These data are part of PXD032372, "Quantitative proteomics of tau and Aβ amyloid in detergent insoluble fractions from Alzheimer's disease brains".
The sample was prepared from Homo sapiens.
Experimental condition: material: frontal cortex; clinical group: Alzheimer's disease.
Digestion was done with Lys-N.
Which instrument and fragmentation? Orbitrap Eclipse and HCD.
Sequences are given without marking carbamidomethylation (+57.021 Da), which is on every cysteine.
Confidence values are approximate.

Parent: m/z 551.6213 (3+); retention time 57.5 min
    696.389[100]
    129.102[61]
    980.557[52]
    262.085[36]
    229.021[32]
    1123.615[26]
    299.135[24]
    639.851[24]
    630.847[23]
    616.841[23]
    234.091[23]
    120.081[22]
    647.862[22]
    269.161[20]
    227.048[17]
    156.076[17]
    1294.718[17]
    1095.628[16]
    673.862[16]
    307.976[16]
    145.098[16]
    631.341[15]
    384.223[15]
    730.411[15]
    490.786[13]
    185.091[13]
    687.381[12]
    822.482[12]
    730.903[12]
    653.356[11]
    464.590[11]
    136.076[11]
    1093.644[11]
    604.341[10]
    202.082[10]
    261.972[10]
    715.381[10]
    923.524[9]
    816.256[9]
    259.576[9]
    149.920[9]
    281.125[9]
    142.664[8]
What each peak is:
269.161: y2 +HI
822.482: y8
923.524: y9 +T
980.557: y10 +G
490.786: y10²⁺
1093.644: y11 +L
604.341: y12²⁺ +N
1294.718: y13 +S
647.862: y13²⁺
696.389: y14²⁺ +P
262.085: b2 +TC
687.381: y14-H2O²⁺
234.091: a2
281.125: int(PSN-H2O)
299.135: int(PSN)
Call: TCPSNLGTGLRAGVHI - 99%
Mods: only the fixed ones | Elemental formula: C69H117N23O22S | Theoretical neutral mass: 1651.8464 Da | Matched intensity: 44% | Bonds covered: 8 of 15 | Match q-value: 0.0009 | Measured neutral mass: 1651.842 Da | Order taken from the database: T1-C2, G9-V14, H15-I16